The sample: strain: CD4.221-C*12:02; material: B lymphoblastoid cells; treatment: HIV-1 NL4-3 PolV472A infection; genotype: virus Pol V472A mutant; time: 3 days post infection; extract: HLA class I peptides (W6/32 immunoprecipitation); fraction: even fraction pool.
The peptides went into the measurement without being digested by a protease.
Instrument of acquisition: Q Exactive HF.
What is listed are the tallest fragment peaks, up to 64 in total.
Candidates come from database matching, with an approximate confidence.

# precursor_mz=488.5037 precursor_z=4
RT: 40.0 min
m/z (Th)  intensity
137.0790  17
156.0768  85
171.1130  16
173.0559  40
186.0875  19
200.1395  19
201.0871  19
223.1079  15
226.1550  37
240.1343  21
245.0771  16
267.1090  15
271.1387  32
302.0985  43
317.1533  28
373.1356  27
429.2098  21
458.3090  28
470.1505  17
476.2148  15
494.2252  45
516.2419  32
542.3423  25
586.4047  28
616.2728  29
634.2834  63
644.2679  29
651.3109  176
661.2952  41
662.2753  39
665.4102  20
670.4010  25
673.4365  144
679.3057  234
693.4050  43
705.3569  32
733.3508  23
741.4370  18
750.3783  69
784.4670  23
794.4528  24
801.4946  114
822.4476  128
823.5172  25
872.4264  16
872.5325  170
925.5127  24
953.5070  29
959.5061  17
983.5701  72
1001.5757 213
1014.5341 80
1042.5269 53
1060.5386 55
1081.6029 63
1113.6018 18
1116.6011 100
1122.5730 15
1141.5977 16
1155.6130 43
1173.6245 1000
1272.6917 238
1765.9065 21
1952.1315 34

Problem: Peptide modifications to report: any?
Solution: Nope.

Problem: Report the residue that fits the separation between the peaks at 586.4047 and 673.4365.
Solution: For a gap of 87.0318, the match is serine (S), with residue mass 87.0320.

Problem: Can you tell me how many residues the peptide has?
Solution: The peptide has 18 residues.

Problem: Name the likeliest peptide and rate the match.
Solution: GQKDSYVGDEAQSKRGIL (confident)

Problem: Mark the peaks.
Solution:
458.31	y4
586.40	y5
673.44	y6
801.49	y7
872.53	y8
1001.58	y9
1116.60	y10
1173.62	y11
1272.69	y12
1765.91	y16
186.09	b2
429.21	b4
516.24	b5
679.31	b6
784.47	y7-NH3
983.57	y9-H2O
1155.61	y11-H2O
661.30	b6-H2O
662.28	b6-NH3
651.31	a6
171.11	GI internal
173.06	GD internal
201.09	EA internal
245.08	DE internal
302.10	GDE internal
373.14	GDEA internal
494.23	KDSY internal

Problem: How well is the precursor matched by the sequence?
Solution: With a calculated m/z of 488.5024, the error comes to +2.6 ppm.

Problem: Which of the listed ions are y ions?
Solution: y4, y5, y6, y7, y8, y9, y10, y11, y12 and y16.

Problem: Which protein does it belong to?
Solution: Actin, cytoplasmic 2 (ACTG1, P63261, Homo sapiens), residues 48 to 65; it is shared, with other genes numbering 5.

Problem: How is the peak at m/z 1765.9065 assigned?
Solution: Identity of m/z 1765.9065: y16 - the last 16 residues (KDSYVGDEAQSKRGIL), charge 1+.